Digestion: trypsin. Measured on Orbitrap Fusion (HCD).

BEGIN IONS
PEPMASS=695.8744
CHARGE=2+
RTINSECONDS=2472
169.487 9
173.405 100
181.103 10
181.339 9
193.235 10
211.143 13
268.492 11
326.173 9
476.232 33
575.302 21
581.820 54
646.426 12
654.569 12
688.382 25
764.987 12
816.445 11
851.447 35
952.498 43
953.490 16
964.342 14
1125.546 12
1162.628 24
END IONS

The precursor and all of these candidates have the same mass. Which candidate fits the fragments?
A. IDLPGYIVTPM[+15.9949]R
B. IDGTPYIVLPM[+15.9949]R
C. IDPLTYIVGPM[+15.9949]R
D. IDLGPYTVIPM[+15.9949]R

Which one? C, IDPLTYIVGPM[+15.9949]R.

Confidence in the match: very high
Fragment annotation: 211.143 (internal-PL), 326.173 (b(3)), 476.232 (y(4)), 575.302 (y(5)), 581.820 (y(10)++), 688.382 (y(6)), 816.445 (b(7)), 851.447 (y(7)), 952.498 (y(8)), 1162.628 (y(10))